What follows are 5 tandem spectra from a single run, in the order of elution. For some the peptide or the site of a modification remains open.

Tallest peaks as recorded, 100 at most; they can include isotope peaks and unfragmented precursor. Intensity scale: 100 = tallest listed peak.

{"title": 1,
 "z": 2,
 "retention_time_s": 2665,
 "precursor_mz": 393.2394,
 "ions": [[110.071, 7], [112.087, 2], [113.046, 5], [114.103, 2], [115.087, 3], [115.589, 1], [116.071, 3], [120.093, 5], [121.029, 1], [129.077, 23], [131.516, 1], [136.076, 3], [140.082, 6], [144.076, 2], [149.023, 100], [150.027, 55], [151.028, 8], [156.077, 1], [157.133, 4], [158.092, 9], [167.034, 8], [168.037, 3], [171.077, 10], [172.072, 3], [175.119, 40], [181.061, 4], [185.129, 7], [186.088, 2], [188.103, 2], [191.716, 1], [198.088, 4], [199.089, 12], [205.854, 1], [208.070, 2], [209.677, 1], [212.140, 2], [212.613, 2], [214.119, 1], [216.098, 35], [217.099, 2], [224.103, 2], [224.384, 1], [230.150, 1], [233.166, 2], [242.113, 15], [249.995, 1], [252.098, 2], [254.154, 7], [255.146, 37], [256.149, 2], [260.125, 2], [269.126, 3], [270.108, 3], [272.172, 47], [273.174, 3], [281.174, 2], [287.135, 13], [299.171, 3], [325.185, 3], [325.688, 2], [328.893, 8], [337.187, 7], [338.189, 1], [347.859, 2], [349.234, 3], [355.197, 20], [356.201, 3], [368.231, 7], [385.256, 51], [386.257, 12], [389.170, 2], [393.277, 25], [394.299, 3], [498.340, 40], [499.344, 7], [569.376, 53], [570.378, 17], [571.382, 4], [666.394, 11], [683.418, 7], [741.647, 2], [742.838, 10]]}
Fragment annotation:
* 569.376 = y5
* 385.256 = y3
* 272.172 = y2
* 498.340 = y4
* 175.119 = y1
* 255.146 = y2-NH3
* 216.098 = b2
* 570.378 = y5 isotope
* 287.135 = b3
* 386.257 = y3 isotope
* 666.394 = y6-NH3
* 158.092 = y1-NH3
* 185.129 = internal AL
* 499.344 = y4 isotope
* 683.418 = y6
* 368.231 = y3-NH3
* 157.133 = internal AL-CO
* 571.382 = y5 2nd isotope
* 198.088 = b2-H2O
* 299.171 = internal NAL
* 270.108 = b3-NH3
* 273.174 = y2 isotope
* 269.126 = b3-H2O
* 256.149 = y2-NH3 isotope
* 188.103 = a2
* 186.088 = internal NA
* 112.087 = immonium R-NH3
* 217.099 = b2 isotope
Candidates, best first:
1) TNALIPR via the M+1 peak	0.50
2) TNAIIPR via the M+1 peak	0.50
The I/L forms fit the peaks equally well.

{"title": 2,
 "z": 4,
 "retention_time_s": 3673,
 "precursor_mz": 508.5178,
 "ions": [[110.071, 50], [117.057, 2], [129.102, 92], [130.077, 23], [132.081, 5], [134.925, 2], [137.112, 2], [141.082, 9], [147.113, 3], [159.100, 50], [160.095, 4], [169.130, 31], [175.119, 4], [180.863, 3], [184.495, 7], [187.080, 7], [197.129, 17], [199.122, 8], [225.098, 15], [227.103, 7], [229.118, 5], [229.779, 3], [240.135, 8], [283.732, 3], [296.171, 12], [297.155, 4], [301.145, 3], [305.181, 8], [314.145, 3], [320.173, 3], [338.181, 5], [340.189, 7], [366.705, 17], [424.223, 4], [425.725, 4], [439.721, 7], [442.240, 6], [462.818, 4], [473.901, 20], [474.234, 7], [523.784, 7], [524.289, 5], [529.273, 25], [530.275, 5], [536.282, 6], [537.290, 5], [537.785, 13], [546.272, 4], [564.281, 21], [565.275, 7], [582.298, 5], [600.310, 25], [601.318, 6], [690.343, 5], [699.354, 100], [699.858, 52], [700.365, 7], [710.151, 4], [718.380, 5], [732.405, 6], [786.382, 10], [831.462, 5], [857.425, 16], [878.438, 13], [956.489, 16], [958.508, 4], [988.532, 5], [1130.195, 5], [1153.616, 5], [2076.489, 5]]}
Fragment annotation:
* 129.102 = y1-H2O
* 110.071 = immonium H
* 529.273 = y5
* 600.310 = y6
* 564.281 = internal PEISH
* 956.489 = y9
* 857.425 = y8
* 878.438 = b8
* 537.785 = b10++
* 786.382 = y7
* 305.181 = y3
* 340.189 = internal PEI
* 439.721 = b8++
* 601.318 = y6 isotope
* 442.240 = y4
* 582.298 = y6-H2O
* 530.275 = y5 isotope
* 338.181 = internal ISH
* 297.155 = b3-H2O
* 147.113 = y1
* 320.173 = internal ISH-H2O
Candidates, best first:
1) GEKPEISHPVVAWASHTGK via the M+1 peak	0.99
Order not shown by the fragments: G1-H8, P9-V10, T17-G18

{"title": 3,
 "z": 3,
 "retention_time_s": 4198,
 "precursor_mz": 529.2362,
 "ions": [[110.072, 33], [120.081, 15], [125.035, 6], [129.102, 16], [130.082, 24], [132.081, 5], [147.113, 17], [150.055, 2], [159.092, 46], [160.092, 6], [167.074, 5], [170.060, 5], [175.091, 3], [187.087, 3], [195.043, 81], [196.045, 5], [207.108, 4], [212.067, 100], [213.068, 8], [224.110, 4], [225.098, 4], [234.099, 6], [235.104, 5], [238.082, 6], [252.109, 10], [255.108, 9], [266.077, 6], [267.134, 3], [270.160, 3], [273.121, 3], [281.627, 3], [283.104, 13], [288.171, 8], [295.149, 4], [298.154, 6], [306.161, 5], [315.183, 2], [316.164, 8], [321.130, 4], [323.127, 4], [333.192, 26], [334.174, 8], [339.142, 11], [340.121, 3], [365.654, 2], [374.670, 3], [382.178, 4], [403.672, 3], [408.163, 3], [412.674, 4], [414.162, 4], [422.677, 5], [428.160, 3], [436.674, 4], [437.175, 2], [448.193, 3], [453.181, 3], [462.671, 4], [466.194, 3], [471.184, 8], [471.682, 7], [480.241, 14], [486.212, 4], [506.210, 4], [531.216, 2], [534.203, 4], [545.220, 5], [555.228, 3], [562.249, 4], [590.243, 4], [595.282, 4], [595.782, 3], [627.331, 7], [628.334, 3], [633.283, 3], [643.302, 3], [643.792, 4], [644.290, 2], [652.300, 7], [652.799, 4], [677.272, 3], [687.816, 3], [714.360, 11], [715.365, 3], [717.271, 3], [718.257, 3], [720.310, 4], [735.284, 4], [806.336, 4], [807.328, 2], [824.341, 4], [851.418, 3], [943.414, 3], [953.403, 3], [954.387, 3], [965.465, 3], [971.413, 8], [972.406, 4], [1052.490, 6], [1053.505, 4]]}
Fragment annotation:
* 212.067 = b2
* 195.043 = b2-NH3
* 159.092 = immonium W
* 110.072 = immonium H
* 333.192 = y2
* 147.113 = y1
* 129.102 = y1-H2O
* 120.081 = immonium F
* 283.104 = b3
* 339.142 = internal HSN
* 714.360 = y5
* 252.109 = internal NH
* 255.108 = a3
* 213.068 = b2 isotope
* 471.184 = b10-H2O++
* 316.164 = y2-NH3
* 652.300 = y11++
* 471.682 = b10-H2O++ isotope
* 627.331 = y4
* 1052.490 = y8
* 266.077 = b3-NH3
* 545.220 = b11-NH3++
* 196.045 = b2-NH3 isotope
* 595.282 = y9++
* 436.674 = b9++
* 321.130 = internal HSN-H2O
* 652.799 = y11++ isotope
* 225.098 = internal HS
* 506.210 = a6
* 643.792 = y11-NH3++
* 720.310 = b13++
* 486.212 = internal NHSF
* 382.178 = internal SFF
* 534.203 = b6
* 735.284 = b8
* 715.365 = y5 isotope
* 687.816 = y12++
* 965.465 = y7
* 643.302 = y11-H2O++
* 628.334 = y4 isotope
* 428.160 = b9-NH3++
* 851.418 = y6
* 718.257 = b8-NH3
* 340.121 = b4
* 717.271 = b8-H2O
* 595.782 = y9++ isotope
* 644.290 = y11-NH3++ isotope
* 315.183 = y2-H2O
* 437.175 = b9++ isotope
Candidates, best first:
1) N[-17.0265]NAGGHSNHSFFWK	0.35
2) NN[-17.0265]AGGHSNHSFFWK	0.35
The doubt is over which residue is modified.

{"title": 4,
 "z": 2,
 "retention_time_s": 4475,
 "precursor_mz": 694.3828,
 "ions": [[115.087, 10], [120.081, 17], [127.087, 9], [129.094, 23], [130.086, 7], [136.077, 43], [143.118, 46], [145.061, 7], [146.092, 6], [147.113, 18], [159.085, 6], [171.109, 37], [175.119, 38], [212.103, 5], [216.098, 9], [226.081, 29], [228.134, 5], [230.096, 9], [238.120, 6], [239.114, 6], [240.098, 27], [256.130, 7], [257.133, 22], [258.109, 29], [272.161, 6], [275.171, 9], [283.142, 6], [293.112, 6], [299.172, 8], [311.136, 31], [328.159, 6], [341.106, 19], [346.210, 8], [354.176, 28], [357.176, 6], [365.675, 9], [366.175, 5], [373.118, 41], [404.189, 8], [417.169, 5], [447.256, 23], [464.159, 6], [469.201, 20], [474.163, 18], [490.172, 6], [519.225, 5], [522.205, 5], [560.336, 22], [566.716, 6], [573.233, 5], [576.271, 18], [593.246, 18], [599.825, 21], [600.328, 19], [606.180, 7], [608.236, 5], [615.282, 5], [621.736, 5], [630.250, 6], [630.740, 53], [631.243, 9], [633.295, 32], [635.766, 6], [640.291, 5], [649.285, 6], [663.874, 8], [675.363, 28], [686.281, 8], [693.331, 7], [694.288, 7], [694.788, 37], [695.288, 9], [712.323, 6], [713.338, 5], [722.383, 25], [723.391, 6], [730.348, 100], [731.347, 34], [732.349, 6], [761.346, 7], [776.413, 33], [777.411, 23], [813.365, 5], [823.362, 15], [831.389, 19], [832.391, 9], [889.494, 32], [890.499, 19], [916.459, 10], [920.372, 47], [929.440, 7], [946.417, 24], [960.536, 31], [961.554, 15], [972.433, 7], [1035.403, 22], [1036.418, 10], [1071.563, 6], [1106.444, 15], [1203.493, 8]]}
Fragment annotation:
* 143.118 = a2
* 776.413 = y7
* 889.494 = y8
* 960.536 = y9
* 675.363 = y6
* 447.256 = y4
* 777.411 = y7 isotope
* 560.336 = y5
* 599.825 = y11-H2O++
* 600.328 = y11-H2O++ isotope
* 890.499 = y8 isotope
* 147.113 = y1
* 275.171 = y2
* 299.172 = b3
* 346.210 = y3
* 130.086 = y1-NH3
* 1071.563 = y10-NH3
* 328.159 = internal QQA
Candidates, best first:
1) AVQQALTDLTAQK via the M+1 peak	0.99
Order not shown by the fragments: A1-Q3

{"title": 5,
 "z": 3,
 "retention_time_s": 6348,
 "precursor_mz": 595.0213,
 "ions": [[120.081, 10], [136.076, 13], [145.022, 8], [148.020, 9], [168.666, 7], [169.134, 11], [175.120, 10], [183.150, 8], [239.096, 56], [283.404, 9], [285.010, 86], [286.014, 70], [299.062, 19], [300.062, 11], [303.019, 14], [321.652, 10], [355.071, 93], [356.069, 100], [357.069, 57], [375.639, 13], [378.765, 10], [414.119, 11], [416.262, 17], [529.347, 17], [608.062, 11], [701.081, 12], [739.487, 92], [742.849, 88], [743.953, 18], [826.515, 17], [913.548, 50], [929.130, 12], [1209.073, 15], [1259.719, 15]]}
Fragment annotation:
* 739.487 = y6
* 913.548 = y8
* 529.347 = y4
* 416.262 = y3
* 826.515 = y7
* 175.120 = y1
Candidates, best first:
1) QIIVSGGTLSSPLILQR via the M+1 peak	0.90
Order not shown by the fragments: Q1-L9, P12-L13, L15-Q16

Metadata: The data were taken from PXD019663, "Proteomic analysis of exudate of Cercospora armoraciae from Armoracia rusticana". organism=Cercospora armoraciae. Exudate collected after 20 days on PDA; cold acetone precipitation, urea/SDS solubilisation, DTT/iodoacetamide, filter-aided trypsin digestion; nano-LC C18 120 min gradient on Q Exactive, data-dependent HCD MS/MS, label-free. Conditions of this sample: material: hyphal exudate droplets; medium: potato dextrose agar; time: 20 days growth. Digestion of the proteins employed trypsin. Recorded on Orbitrap Fusion Lumos.